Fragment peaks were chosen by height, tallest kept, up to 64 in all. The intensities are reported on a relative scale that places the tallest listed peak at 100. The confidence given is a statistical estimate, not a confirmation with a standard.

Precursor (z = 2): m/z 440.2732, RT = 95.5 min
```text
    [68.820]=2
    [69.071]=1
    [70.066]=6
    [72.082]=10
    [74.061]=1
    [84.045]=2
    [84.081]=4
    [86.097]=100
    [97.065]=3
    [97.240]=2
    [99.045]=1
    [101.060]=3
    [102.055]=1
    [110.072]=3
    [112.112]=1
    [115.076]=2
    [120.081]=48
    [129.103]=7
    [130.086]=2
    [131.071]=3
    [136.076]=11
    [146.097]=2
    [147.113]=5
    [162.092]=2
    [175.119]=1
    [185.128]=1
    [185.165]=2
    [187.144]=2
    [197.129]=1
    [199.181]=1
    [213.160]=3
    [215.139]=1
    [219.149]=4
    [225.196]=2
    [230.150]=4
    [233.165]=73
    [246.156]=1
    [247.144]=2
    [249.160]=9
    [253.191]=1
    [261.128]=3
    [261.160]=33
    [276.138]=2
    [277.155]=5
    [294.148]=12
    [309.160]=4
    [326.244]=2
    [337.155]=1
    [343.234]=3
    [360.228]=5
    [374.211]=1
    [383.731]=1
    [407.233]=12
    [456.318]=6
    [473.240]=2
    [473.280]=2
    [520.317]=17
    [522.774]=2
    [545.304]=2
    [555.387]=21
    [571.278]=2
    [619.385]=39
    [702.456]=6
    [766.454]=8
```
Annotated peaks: [(147.113, "y1"), (294.148, "y2"), (407.233, "y3"), (520.317, "y4"), (619.385, "y5"), (766.454, "y6"), (383.731, "y6++"), (261.160, "b2"), (360.228, "b3"), (129.103, "y1-H2O"), (130.086, "y1-NH3"), (230.150, "y2-CH4SO"), (276.138, "y2-H2O"), (343.234, "y3-CH4SO"), (456.318, "y4-CH4SO"), (555.387, "y5-CH4SO"), (702.456, "y6-CH4SO"), (233.165, "a2"), (185.165, "int. VL-CO"), (213.160, "int. VL"), (219.149, "int. FV-CO"), (247.144, "int. FV"), (261.128, "int. LM(ox)"), (326.244, "int. VLL"), (374.211, "int. LLM(ox)"), (473.280, "int. VLLM(ox)"), (72.082, "imm V"), (84.081, "imm K-NH3"), (86.097, "imm L/I"), (120.081, "imm F")]
Match: LFVLLM(ox)K
Estimated confidence: 0.99
Lower-ranked matches: n/a
Explained intensity: 84%; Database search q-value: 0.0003; From protein: Proline dehydrogenase 1, mitochondrial (slgA, Q04499); Location: 167-173; Organism: Drosophila melanogaster; Order not shown by the fragments: none

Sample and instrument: The sample was taken from Drosophila melanogaster. Sample details: strain: S2R+; material: cells; silac mix: Hakai knockdown (heavy) vs lacZ control knockdown (light), forward. Enzyme used for proteolysis: trypsin. Instrument: Q Exactive Plus; fragmentation: HCD.